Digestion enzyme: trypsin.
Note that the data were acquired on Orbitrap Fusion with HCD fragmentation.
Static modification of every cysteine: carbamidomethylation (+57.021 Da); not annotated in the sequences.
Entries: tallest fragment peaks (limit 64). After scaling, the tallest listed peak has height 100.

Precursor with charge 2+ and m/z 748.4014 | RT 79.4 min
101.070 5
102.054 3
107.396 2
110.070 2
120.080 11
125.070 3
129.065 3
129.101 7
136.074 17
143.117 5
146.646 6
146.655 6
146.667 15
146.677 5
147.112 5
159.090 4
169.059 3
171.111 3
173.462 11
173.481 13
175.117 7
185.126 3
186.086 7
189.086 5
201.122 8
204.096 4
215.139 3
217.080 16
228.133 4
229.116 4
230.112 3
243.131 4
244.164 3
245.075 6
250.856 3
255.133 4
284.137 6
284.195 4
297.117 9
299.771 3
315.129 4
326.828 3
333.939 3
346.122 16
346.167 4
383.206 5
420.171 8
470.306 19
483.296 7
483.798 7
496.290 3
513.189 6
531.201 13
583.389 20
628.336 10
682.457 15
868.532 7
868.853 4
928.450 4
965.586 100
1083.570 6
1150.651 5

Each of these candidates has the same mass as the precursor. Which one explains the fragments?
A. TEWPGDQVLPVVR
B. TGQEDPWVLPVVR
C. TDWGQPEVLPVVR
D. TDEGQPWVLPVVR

Final answer: D, TDEGQPWVLPVVR. Tally of matched b and y ions: 4 for A, 8 for B, 5 for C and 10 for D.

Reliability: secure, 99%
Ion assignments: imm Q = 101.07, imm E = 102.05, imm W = 159.09, y(1) = 175.12, internal GQ = 186.09, a(2) = 189.09, b(2) = 217.08, internal DE = 245.08, internal PW = 284.14, internal EGQ-H2O = 297.12, internal EGQ = 315.13, b(3) = 346.12, internal PWV = 383.21, y(4) = 470.31, y(8) 2+ = 483.30, y(8) 2+ 13C = 483.80, internal PWVL = 496.29, b(5)-H2O = 513.19, b(5) = 531.20, y(5) = 583.39, y(6) = 682.46, y(7) = 868.53, y(8) = 965.59